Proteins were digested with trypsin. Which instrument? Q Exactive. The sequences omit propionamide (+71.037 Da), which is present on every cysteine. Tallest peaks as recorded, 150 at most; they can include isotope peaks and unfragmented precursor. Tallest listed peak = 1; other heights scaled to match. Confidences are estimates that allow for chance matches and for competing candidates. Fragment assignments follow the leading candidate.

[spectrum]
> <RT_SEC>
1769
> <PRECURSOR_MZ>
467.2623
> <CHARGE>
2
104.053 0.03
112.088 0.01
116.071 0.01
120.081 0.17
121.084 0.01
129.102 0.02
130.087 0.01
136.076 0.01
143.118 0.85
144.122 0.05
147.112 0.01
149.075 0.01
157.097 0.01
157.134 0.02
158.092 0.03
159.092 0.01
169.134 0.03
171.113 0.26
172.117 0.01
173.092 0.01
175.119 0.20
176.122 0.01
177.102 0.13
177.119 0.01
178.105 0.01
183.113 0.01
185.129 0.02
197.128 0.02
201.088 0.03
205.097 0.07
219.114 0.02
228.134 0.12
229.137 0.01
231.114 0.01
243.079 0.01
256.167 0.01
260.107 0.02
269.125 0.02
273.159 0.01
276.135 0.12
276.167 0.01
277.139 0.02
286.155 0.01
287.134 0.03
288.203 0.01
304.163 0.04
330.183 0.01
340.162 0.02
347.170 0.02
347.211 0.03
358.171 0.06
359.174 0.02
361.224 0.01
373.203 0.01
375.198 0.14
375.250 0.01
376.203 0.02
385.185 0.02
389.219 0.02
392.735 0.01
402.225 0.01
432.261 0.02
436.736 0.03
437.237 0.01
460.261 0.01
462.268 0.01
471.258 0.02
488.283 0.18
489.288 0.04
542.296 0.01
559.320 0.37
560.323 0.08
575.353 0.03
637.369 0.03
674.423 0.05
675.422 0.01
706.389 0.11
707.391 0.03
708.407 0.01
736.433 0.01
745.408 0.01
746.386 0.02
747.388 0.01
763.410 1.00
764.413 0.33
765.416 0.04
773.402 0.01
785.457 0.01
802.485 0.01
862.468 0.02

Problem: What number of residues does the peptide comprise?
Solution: It has 9 residues.

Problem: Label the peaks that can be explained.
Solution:
| m/z | ion |
|---|---|
| 175.119 | y1+ |
| 304.163 | y2+ |
| 488.283 | y4+ |
| 706.389 | y6+ |
| 763.410 | y7+ |
| 171.113 | b2+ |
| 228.134 | b3+ |
| 375.198 | b4+ |
| 559.320 | b6+ |
| 158.092 | y1-NH3+ |
| 286.155 | y2-H2O+ |
| 287.134 | y2-NH3+ |
| 358.171 | y3-NH3+ |
| 471.258 | y4-NH3+ |
| 542.296 | y5-NH3+ |
| 746.386 | y7-NH3+ |
| 373.203 | y7-H2O++ |
| 143.118 | a2+ |
| 347.211 | a4+ |
| 129.102 | int. VG-CO |
| 157.097 | int. VG |
| 157.134 | int. AI-CO |
| 173.092 | int. AE-CO |
| 177.102 | int. GF-CO |
| 185.129 | int. AI |
| 201.088 | int. AE |
| 205.097 | int. GF |
| 219.114 | int. FA |
| 256.167 | int. AIA |
| 276.135 | int. GFA |
| 389.219 | int. GFAI |
| 112.088 | immonium R-NH3 |
| 120.081 | immonium F |
| 121.084 | immonium F 13C |
| 144.122 | a2+ 13C |
| 172.117 | b2+ 13C |
| 176.122 | y1+ 13C |
| 178.105 | int. GF-CO 13C |
| 229.137 | b3+ 13C |
| 277.139 | int. GFA 13C |
| 359.174 | y3-NH3+ 13C |
| 376.203 | b4+ 13C |
| 489.288 | y4+ 13C |
| 560.323 | b6+ 13C |
| 707.391 | y6+ 13C |
| 747.388 | y7-NH3+ 13C |
| 764.413 | y7+ 13C |
| 765.416 | y7+ 13C2 |

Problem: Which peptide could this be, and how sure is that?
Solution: AVGFAIAER
Conf.: 99%
Other possibilities: none found